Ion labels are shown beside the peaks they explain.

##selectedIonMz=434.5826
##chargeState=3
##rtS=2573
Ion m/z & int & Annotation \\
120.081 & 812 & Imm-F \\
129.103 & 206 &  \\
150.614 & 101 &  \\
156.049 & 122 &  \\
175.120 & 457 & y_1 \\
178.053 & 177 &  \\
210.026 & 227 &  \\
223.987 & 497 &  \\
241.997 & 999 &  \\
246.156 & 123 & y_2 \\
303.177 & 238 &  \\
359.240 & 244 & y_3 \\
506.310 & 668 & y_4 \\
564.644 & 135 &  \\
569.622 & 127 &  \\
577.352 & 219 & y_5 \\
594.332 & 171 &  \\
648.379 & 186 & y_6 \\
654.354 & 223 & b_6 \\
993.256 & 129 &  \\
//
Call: TGRLPEAAFLAR, 99%
Precursor mass error: +0.6 ppm
Matched intensity: 48%
Bonds covered: 6 of 11
Source protein: Coatomer subunit beta' (COPB2, P35606)
Residues: 748-759
Precursor neutral mass: 1300.726 Da
Stretches of unproven order: T1-E6

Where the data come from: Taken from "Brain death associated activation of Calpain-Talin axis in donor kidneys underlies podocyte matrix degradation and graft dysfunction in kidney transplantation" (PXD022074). organism=Homo sapiens. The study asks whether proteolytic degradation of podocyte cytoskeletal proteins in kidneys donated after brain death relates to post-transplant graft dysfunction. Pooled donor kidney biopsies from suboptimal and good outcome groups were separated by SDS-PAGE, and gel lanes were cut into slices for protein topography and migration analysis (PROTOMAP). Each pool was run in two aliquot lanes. Sample conditions: run type: fraction series; material: kidney cortex biopsy, pooled; fraction: gel slice 09. Enzyme used for proteolysis: trypsin. Instrument: Q Exactive HF.